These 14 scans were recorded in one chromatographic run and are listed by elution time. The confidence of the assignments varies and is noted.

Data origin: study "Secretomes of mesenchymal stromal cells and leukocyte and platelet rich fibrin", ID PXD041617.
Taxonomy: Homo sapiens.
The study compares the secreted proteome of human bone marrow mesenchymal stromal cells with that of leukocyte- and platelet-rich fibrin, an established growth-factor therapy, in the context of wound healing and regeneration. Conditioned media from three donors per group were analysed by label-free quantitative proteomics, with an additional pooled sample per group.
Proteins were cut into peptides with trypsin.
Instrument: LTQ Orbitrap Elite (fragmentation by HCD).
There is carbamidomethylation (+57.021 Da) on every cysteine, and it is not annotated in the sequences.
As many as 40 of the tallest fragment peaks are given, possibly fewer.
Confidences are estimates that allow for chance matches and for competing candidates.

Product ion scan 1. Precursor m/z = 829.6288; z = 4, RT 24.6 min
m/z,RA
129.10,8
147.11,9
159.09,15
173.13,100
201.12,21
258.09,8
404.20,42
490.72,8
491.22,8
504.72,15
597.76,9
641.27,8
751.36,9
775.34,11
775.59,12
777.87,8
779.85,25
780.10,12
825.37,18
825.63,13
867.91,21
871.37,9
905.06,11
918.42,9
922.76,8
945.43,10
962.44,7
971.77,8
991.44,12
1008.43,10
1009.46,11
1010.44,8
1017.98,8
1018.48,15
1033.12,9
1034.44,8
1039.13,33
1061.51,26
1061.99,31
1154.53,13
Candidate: TVSGHTCQHWSAQTPHTHNRTPENFPCK
Reliability: probable
Other contenders: none in contention
Calculated mass: 3314.4846 Da | Precursor neutral mass: 3314.486 Da
What each peak is: y1-H2O (129.10), y1 (147.11), imm W (159.09), a2 (173.13), b2 (201.12), internal-PC (258.09), y3 (404.20), b9^2 (504.72), b10^2 (597.76), b11^2 (641.27), b20^3 (775.34), prec-NH3^4 (825.37), prec-NH3^4 13C (825.63), y14^2 (867.91), b8 (871.37), y15^2 (918.42), y23^3 (945.43), b9 (1008.43), y17-NH3^2 (1009.46), y17^2 (1017.98), y17^2 13C (1018.48), y26^3 (1039.13), y18^2 (1061.51), y19^2 (1154.53)

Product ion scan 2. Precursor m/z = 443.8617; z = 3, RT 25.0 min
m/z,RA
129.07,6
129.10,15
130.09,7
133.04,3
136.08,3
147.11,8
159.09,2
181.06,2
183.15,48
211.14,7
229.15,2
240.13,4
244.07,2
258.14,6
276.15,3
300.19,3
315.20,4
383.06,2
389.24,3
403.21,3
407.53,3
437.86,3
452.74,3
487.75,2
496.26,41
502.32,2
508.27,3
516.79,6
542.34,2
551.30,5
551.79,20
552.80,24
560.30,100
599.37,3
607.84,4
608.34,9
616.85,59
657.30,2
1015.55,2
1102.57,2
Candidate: ECCEKPLLEK with an aluminium ion in place of three protons (+23.958 Da) (unlocalised)
Reliability: possible
Other contenders: none in contention
Precursor neutral mass: 1328.563 Da
What each peak is: y1-H2O (129.10), y1-NH3 (130.09), imm C(cam) (133.04), y1 (147.11), y2-H2O (258.14), y2 (276.15), y5^2 (300.19), y3 (389.24), prec-H2O^3 (437.86), y4 (502.32), y5 (599.37)

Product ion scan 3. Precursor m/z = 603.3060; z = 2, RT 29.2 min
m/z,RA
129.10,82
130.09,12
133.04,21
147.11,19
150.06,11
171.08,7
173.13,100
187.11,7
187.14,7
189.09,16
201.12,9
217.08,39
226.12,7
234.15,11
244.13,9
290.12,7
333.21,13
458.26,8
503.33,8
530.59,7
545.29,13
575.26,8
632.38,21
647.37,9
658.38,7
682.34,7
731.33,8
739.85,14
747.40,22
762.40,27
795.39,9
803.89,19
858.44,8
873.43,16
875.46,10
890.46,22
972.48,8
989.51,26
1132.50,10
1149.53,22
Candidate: TDVQDNSISVK
Reliability: confident
Other contenders: none in contention
Calculated mass: 1204.5935 Da | Precursor neutral mass: 1204.597 Da
What each peak is: y1-H2O (129.10), y1-NH3 (130.09), y1 (147.11), a2 (189.09), b2 (217.08), y3 (333.21), y6 (647.37), y7 (762.40), y8-NH3 (873.43), y8 (890.46)

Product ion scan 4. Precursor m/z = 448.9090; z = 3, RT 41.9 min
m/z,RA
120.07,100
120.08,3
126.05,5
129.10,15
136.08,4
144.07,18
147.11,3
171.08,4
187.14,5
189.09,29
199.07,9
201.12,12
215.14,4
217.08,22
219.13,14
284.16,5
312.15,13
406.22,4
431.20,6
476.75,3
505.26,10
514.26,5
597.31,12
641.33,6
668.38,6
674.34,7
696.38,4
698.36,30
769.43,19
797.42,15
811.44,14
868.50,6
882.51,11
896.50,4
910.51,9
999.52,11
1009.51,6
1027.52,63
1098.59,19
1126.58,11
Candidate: DTLTSRPAQGVVT
Reliability: probable
Other contenders: none in contention
Calculated mass: 1343.7045 Da | Precursor neutral mass: 1343.705 Da
What each peak is: y1 (120.07), internal-TL-CO (187.14), a2 (189.09), b2-H2O (199.07), y2-H2O (201.12), internal-TL (215.14), b2 (217.08), y2 (219.13), b3-H2O (312.15), b9-H2O^2 (476.75), b10-H2O^2 (505.26), b10^2 (514.26), b6 (674.34), y9-H2O (896.50), a10 (999.52), b10-H2O (1009.51), b10 (1027.52), a11 (1098.59), b11 (1126.58)

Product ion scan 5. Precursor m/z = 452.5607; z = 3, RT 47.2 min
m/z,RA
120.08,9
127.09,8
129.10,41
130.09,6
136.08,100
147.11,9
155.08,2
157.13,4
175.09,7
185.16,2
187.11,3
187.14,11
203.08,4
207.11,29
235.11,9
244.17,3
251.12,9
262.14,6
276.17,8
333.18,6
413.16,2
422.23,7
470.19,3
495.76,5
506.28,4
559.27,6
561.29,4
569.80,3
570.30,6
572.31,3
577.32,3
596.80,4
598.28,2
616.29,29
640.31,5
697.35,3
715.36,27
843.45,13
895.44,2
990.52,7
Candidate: YAMFKVGPEADK
Reliability: confident
Other contenders: none in contention
Calculated mass: 1354.6591 Da | Precursor neutral mass: 1354.660 Da
What each peak is: imm F (120.08), internal-GP-CO (127.09), y1-H2O (129.10), y1-NH3 (130.09), imm Y (136.08), y1 (147.11), internal-GP (155.08), internal-AM-CO (175.09), internal-AM (203.08), a2 (207.11), b2 (235.11), y2 (262.14), internal-FK (276.17), y3 (333.18), internal-PEAD (413.16), y8^2 (422.23), y9^2 (495.76), y5 (559.27), y10^2 (561.29), y11^2 (596.80), y6-H2O (598.28), y6 (616.29), y7-H2O (697.35), y7 (715.36), y8 (843.45), y9 (990.52)

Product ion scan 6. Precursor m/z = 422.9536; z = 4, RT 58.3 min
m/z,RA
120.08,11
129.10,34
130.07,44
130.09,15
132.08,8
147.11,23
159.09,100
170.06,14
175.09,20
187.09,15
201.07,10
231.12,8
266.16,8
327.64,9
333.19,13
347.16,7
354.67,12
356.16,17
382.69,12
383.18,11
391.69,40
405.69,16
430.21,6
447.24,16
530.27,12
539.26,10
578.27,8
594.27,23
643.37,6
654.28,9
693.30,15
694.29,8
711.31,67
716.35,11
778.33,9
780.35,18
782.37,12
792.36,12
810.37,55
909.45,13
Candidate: KHGTDDGVVWM(ox)NWK
Reliability: probable
Other contenders: KHGTDDGVVW(ox)MNWK [unlikely]
Too few site-determining ions to place the modification firmly.
Calculated mass: 1687.7777 Da | Precursor neutral mass: 1687.785 Da
What each peak is, assuming the first: y1-H2O (129.10), y1-NH3 (130.09), y1 (147.11), imm W (159.09), b2 (266.16), b6^2 (327.64), y2 (333.19), b7-H2O^2 (347.16), b7^2 (356.16), b8^2 (405.69), y3-NH3 (430.21), y3 (447.24), y4-CH4SO (530.27), b5 (539.26), y4 (594.27), b6 (654.28), b7-H2O (693.30), b7-NH3 (694.29), b7 (711.31), y5-CH4SO (716.35), y5 (780.35), b8-H2O (792.36), b8 (810.37), b9 (909.45)

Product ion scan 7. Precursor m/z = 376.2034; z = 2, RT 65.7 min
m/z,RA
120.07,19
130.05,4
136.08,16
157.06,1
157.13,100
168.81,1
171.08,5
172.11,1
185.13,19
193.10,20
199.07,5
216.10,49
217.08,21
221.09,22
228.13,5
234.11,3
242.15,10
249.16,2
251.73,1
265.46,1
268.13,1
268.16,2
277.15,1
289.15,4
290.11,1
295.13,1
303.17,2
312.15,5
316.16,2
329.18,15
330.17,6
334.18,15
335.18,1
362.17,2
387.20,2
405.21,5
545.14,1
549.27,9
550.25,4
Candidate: AIGYLNT
Reliability: probable
Other contenders: none in contention
Calculated mass: 750.3912 Da | Precursor neutral mass: 750.392 Da
What each peak is: y1 (120.07), imm Y (136.08), a2 (157.13), b2 (185.13), internal-GY-CO (193.10), y2-H2O (216.10), y2-NH3 (217.08), internal-GY (221.09), internal-LN (228.13), y2 (234.11), b3 (242.15), internal-YL-CO (249.16), internal-YL (277.15), y3-H2O (329.18), y3-NH3 (330.17), internal-IGY (334.18), b4 (405.21), y5-H2O (549.27), y5-NH3 (550.25)

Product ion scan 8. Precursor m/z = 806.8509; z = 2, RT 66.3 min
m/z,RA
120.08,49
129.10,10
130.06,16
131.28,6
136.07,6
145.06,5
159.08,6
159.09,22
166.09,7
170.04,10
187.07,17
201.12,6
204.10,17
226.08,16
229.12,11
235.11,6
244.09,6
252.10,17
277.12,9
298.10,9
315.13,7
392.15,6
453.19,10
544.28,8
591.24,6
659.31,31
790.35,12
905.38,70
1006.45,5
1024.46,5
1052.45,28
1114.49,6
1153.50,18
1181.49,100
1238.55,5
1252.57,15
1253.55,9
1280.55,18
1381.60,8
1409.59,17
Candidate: SRSNVDMDFEVENA
Reliability: confident
Other contenders: none in contention
Calculated mass: 1611.6835 Da | Precursor neutral mass: 1611.687 Da
What each peak is: imm F (120.08), y2-NH3 (187.07), internal-EV-CO (201.12), y2 (204.10), internal-EN-H2O (226.08), internal-EV (229.12), internal-EN (244.09), internal-FE (277.12), y3-H2O (315.13), internal-DFE (392.15), b8^2 (453.19), b5 (544.28), b10^2 (591.24), b6 (659.31), b7 (790.35), b8 (905.38), b9 (1052.45), b10 (1181.49), a11 (1252.57), b11 (1280.55), a12 (1381.60), b12 (1409.59)

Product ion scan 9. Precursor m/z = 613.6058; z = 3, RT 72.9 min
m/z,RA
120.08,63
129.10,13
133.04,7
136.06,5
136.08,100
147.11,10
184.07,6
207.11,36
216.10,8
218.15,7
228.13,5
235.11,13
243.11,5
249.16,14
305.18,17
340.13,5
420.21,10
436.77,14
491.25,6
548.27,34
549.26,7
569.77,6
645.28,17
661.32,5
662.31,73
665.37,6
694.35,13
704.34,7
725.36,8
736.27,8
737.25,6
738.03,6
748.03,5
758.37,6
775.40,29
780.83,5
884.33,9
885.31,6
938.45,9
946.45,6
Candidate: SFSCNTGFYLNGADSAK
Reliability: confident
Other contenders: none in contention
Calculated mass: 1837.7941 Da | Precursor neutral mass: 1837.796 Da
What each peak is: imm F (120.08), y1-H2O (129.10), imm C(cam) (133.04), imm Y (136.08), y1 (147.11), a2 (207.11), internal-NT (216.10), y2 (218.15), internal-LN (228.13), b2 (235.11), y3 (305.18), y4 (420.21), y5 (491.25), y6 (548.27), y7-NH3 (645.28), y7 (662.31), b7-H2O (736.27), b7-NH3 (737.25), y8-NH3 (758.37), y8 (775.40), b8-NH3 (884.33), y9 (938.45)

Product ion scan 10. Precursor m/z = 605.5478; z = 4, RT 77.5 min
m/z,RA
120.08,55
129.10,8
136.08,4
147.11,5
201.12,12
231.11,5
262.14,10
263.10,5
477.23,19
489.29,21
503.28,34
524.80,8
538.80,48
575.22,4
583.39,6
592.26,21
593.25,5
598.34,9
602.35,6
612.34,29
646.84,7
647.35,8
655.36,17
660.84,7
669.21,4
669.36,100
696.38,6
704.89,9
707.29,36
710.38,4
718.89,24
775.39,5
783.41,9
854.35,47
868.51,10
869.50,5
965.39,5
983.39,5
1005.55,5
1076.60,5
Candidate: SLRILNNGHAFNVEFDDSQDK
Reliability: confident
Other contenders: none in contention
Calculated mass: 2418.1564 Da | Precursor neutral mass: 2418.162 Da
What each peak is: imm F (120.08), y1-H2O (129.10), y1 (147.11), b2 (201.12), y2 (262.14), internal-FD (263.10), y4 (477.23), b9^2 (503.28), b10^2 (538.80), b5 (583.39), y5 (592.26), b11^2 (612.34), b12-NH3^2 (660.84), b12^2 (669.36), y6 (707.29), b13-NH3^2 (710.38), b13^2 (718.89), b14^2 (783.41), y7 (854.35), b8 (868.51), y8-H2O (965.39), y8 (983.39), b9 (1005.55), b10 (1076.60)

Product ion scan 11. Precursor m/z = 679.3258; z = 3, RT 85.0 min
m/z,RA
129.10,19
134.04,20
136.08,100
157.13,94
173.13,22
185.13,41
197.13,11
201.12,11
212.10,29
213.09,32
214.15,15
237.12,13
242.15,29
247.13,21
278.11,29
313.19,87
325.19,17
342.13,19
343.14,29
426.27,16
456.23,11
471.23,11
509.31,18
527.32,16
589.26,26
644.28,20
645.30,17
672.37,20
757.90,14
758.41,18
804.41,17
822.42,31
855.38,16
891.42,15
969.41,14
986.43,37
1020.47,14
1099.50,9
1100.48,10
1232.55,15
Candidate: AIQLTYNPDESSKPNMID
Reliability: confident
Other contenders: none in contention
Calculated mass: 2034.9568 Da | Precursor neutral mass: 2034.956 Da
What each peak is: y1 (134.04), imm Y (136.08), a2 (157.13), b2 (185.13), internal-NP (212.10), internal-PD (213.09), internal-IQ-CO (214.15), internal-IQ (242.15), y2 (247.13), internal-YN (278.11), b3 (313.19), internal-PDE (342.13), internal-PNM (343.14), b4 (426.27), b5-H2O (509.31), b5 (527.32), y5 (589.26), b6-H2O (672.37), y8 (891.42), y9 (1020.47), y11 (1232.55)

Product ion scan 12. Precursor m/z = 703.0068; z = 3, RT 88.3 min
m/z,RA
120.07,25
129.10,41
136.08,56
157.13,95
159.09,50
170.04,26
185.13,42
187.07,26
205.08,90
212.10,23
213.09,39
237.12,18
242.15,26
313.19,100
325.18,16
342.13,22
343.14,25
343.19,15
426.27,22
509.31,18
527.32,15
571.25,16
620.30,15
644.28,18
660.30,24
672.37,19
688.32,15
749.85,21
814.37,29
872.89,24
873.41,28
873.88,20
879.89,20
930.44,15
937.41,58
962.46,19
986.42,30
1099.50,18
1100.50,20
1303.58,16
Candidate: AIQLTYNPDESSKPNMIDA
Reliability: probable
Other contenders: none in contention
Calculated mass: 2105.9939 Da | Precursor neutral mass: 2105.999 Da
What each peak is: imm Y (136.08), a2 (157.13), b2 (185.13), y2-H2O (187.07), y2 (205.08), internal-NP (212.10), internal-PD (213.09), internal-IQ (242.15), b3 (313.19), internal-QLT-H2O (325.18), internal-PDE (342.13), internal-PNM (343.14), internal-QLT (343.19), b4 (426.27), b5-H2O (509.31), b5 (527.32), internal-PNMID (571.25), y6 (660.30), b6-H2O (672.37), y9 (962.46), y12 (1303.58)

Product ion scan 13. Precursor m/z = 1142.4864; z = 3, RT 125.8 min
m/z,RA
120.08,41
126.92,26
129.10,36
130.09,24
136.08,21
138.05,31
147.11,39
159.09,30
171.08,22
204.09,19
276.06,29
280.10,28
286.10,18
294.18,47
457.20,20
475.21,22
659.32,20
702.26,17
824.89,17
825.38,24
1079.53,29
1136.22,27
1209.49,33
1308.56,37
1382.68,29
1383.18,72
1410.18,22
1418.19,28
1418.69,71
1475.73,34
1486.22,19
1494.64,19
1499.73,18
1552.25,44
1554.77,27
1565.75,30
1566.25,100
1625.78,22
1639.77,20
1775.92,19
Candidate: CFDHAAGTSYVVGETWEKPYQGWMMVDCT
Reliability: possible
Other contenders: none in contention
Precursor neutral mass: 3424.437 Da
What each peak is: imm F (120.08), imm Y (136.08), imm W (159.09), y2 (280.10), b6 (702.26), b11 (1209.49), b12 (1308.56), b14 (1494.64)

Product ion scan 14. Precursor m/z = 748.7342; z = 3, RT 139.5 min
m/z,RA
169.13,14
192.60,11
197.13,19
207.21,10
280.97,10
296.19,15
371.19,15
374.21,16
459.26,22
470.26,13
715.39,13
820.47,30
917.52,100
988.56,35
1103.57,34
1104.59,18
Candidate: SSPVVIDASTAIDAPSNLRFLA
Reliability: probable
Other contenders: none in contention
Calculated mass: 2243.1798 Da | Precursor neutral mass: 2243.181 Da
What each peak is: internal-PV-CO (169.13), internal-PV (197.13), internal-PVV (296.19), b4 (371.19), y8^2 (459.26), b5 (470.26), y7 (820.47), y8 (917.52), y9 (988.56), y10 (1103.57)